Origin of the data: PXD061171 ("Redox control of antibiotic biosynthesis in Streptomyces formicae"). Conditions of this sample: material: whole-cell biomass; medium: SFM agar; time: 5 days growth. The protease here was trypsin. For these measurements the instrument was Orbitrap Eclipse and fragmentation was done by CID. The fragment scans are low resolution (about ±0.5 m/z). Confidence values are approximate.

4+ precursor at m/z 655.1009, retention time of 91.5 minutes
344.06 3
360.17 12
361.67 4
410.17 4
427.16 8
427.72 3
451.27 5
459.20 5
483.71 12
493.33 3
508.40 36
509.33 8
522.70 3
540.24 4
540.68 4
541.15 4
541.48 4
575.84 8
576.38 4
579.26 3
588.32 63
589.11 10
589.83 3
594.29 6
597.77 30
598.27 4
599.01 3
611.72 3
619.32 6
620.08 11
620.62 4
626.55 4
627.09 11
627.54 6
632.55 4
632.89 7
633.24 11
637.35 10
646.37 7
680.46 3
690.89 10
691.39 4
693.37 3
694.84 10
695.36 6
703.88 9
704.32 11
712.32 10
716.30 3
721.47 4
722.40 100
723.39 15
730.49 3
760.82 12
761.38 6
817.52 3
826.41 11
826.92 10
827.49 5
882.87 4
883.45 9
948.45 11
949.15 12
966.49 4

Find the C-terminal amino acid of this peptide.
Lysine (K).

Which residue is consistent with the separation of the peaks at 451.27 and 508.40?
The gap is 57.13, which matches glycine (G), residue mass 57.02.

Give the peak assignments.
| m/z | ion |
|---|---|
| 451.27 | y1 +K[TMTpro] |
| 508.40 | y2 +G |
| 579.26 | y3 +A |
| 693.37 | y4 +N |
| 712.32 | y11++ |
| 493.33 | b2 +[TMTpro]-ST |
| 594.29 | b3 +T |
| 722.40 | b5 +GA |
| 597.77 | b9++ |
| 690.89 | b11++ +DA |
| 883.45 | b15++ |
| 633.24 | b4-H2O |
| 483.71 | y6++ or b7++ |
| 826.41 | y13++ or b14++ |
| 509.33 | y2 13C |
| 723.39 | b5 13C |

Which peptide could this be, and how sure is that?
[TMTpro]-STTGAPFDLDASALLC[Carbamidomethyl]NAGK[TMTpro]
Probability correct: 99%

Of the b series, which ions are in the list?
b2, b3, b5, b9, b11 and b15.